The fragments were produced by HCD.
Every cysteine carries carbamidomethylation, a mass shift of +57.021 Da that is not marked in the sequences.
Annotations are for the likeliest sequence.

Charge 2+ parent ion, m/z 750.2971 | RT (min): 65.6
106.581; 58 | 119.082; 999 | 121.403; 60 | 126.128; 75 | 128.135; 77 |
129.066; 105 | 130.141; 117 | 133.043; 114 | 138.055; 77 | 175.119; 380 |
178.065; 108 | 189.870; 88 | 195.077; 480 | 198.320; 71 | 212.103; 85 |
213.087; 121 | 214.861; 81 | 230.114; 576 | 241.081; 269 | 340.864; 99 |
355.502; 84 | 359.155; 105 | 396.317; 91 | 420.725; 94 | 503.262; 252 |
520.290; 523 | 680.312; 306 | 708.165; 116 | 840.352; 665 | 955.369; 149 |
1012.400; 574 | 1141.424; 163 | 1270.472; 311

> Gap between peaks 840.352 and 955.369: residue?
The gap equals 115.017 and corresponds to aspartate (D), which has a residue mass of 115.027.

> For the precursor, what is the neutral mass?
Result 1498.580 Da; calc: (m/z − 1.00728) × 2.

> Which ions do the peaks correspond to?
175.119 -> y1 +R, 520.290 -> y4 +PTF, 680.312 -> y5 +C, 840.352 -> y6 +C, 955.369 -> y7 +D, 1012.400 -> y8 +G, 1141.424 -> y9 +E, 1270.472 -> y10 +E, 230.114 -> b2 +TQ, 359.155 -> b3 +E, 503.262 -> y4-NH3, 212.103 -> b2-H2O, 213.087 -> b2-NH3, 133.043 -> imm. C(cam)

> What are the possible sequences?
TQEEGDCCPTFR
Posterior probability: 99%

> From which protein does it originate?
Mucin-5B (MUC5B, Q9HC84), residues 5506 to 5517.

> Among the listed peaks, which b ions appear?
b2 and b3.

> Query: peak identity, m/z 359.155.
The ion b3 gives the peak at m/z 359.155; it corresponds to the first 3 residues (TQE), charge 1+.

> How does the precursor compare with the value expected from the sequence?
Compared with the calculated m/z (750.2981), the error amounts to -1.4 ppm.